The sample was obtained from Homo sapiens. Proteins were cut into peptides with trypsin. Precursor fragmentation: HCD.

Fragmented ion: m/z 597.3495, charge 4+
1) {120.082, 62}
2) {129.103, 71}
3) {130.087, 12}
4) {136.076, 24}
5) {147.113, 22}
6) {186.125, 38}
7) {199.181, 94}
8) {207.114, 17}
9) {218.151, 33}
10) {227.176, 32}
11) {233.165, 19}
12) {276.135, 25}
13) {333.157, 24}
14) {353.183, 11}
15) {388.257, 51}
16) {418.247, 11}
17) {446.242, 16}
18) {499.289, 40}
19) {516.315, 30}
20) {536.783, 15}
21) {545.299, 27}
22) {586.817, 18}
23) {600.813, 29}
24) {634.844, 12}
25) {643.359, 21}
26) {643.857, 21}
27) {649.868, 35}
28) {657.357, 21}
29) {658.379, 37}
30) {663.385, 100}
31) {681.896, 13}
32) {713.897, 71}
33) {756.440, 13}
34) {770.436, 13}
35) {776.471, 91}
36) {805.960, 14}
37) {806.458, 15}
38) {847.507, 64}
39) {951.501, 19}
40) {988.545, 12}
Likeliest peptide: ILGKQENIRVM[Oxidation]QLALFQGIAK (prob. 99%)
Mods: oxidation on M11 | Elemental formula: C107H184N30O29S | Precursor mass error: +5.1 ppm | Backbone bonds with an ion: 10 of 20 | From protein: Peptidylprolyl isomerase domain and WD repeat-containing protein 1 (PPWD1, Q96BP3) | Location: 391-411 | Residues the ladder does not order: G3-M11, G18-I19
Assigned peaks: 663.385 -> y(6); 199.181 -> a(2); 776.471 -> y(7); 129.103 -> y(1)-H2O; 713.897 -> b(12)++; 847.507 -> y(8); 120.082 -> immonium F; 388.257 -> y(4); 499.289 -> y(5)-NH3; 186.125 -> GK internal; 649.868 -> b(11)++; 218.151 -> y(2); 227.176 -> b(2); 516.315 -> y(5); 276.135 -> FQ internal; 333.157 -> FQG internal; 147.113 -> y(1); 446.242 -> LFQG internal; 806.458 -> b(14)++ 13C; 805.960 -> b(14)++; 770.436 -> b(13)++; 130.087 -> y(1)-NH3